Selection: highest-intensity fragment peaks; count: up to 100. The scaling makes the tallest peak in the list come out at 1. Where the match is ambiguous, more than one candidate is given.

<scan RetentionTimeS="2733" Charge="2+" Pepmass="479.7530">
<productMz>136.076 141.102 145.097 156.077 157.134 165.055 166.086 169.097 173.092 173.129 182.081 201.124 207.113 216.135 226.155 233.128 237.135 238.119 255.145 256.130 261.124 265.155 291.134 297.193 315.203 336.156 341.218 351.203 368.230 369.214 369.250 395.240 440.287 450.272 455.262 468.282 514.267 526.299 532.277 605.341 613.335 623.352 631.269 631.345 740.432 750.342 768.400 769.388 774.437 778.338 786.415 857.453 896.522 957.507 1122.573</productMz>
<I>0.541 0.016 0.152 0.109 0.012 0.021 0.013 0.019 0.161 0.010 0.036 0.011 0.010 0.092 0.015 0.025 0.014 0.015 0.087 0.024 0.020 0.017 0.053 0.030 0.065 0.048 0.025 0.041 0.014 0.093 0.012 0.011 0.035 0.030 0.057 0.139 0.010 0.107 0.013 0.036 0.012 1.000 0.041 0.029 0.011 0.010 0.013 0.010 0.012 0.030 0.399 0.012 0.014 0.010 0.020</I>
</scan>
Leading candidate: TAYPASIVH
Conf.: 0.99
Other candidates: none
Mods: none
Share of listed intensity explained: 81%
Bond coverage: 8 of 8
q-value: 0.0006
Protein match: Homeodomain-interacting protein kinase 2 (HIPK2, Q9H2X6)
Position in protein: 1134-1142
Organism: Homo sapiens
Measured neutral mass: 957.491 Da
Explained peaks:
y6 623.35
immonium Y 136.08
y7 786.42
b2 173.09
a2 145.10
internal PASIV 468.28
y1 156.08
y5 526.30
internal PASI 369.21
y2 255.15
y4 455.26
b3 336.16
y6-H2O 605.34
internal YP-CO 233.13
internal PAS 256.13
internal YP 261.12
internal PA 169.10
internal PA-CO 141.10
internal PAS-H2O 238.12
y3 368.23
y2-H2O 237.14
y7-H2O 768.40
y8 857.45
internal SI 201.12
internal SI-CO 173.13

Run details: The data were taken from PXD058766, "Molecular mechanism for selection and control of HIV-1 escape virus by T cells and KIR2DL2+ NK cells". The study covers Homo sapiens and Human immunodeficiency virus 1. Sample conditions: strain: CD4.221-C*12:02; material: B lymphoblastoid cells; treatment: HIV-1 NL4-3 PolV472A infection; genotype: virus Pol V472A mutant; time: 3 days post infection; extract: HLA class I peptides (W6/32 immunoprecipitation); fraction: even fraction pool. Undigested sample; no protease applied. The instrument in this experiment was Q Exactive HF.